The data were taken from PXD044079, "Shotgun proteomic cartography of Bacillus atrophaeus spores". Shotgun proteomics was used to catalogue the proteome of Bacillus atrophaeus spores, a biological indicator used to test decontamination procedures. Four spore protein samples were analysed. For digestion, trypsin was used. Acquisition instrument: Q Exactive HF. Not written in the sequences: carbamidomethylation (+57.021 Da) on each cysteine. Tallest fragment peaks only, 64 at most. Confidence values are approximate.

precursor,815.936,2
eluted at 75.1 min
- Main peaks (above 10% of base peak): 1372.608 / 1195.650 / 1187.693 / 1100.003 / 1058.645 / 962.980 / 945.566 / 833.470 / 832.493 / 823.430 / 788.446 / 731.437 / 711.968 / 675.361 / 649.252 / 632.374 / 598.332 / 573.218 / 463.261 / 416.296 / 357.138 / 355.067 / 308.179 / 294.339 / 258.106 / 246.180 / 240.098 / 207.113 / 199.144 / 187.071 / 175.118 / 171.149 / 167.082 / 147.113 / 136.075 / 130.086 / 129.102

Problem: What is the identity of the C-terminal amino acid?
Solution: Lysine, written K.

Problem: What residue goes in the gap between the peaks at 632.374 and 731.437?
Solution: The spacing of 99.063 matches valine (V), whose residue mass is 99.068.

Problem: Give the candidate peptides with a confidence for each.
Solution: GEEQEIITVTDLRK 0.99

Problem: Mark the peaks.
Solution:
mz,ion
129.102,y1-H2O
130.086,y1-NH3
147.113,y1
187.071,b2
240.098,internal-EQ-H2O
258.106,internal-EQ
416.296,y3
573.218,b5
632.374,y5
731.437,y6
832.493,y7
945.566,y8
1058.645,y9
1187.693,y10